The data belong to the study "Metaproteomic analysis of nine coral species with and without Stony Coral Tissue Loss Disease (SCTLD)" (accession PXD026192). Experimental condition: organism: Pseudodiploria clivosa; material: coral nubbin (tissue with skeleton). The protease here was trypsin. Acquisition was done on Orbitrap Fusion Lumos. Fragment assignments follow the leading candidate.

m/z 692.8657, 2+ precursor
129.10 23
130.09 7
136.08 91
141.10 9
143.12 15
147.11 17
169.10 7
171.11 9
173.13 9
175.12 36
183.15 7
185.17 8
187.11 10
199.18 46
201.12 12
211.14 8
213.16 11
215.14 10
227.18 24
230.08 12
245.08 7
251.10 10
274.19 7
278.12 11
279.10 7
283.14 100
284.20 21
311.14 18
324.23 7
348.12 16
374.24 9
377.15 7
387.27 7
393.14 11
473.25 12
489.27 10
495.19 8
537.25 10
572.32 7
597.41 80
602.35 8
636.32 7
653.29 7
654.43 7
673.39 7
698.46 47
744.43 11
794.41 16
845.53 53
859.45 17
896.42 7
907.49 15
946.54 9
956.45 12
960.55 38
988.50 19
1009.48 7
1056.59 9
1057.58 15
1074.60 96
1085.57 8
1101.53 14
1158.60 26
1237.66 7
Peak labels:
y1 +R	175.12
y2 +V	274.19
y3 +L	387.27
y5 +PI	597.41
y6 +T	698.46
y7 +F	845.53
y8 +D	960.55
y9 +N	1074.60
y10 +Y	1237.66
b2 +FY	311.14
y9-H2O	1056.59
y9-NH3	1057.58
a2	283.14
internal PI-CO	183.15
internal LV-CO	185.17
internal IL-CO	199.18
internal PI	211.14
internal LV	213.16
internal IL	227.18
internal ND	230.08
internal YN	278.12
internal PIL	324.23
internal NDF	377.15
internal YND	393.14
Imm-Y	136.08
First choice: FYNDFTPILVR
Confidence: almost certain
Chemical formula: C67H97N15O17
Monoisotopic mass: 1383.7187 Da
Error: -1.3 ppm
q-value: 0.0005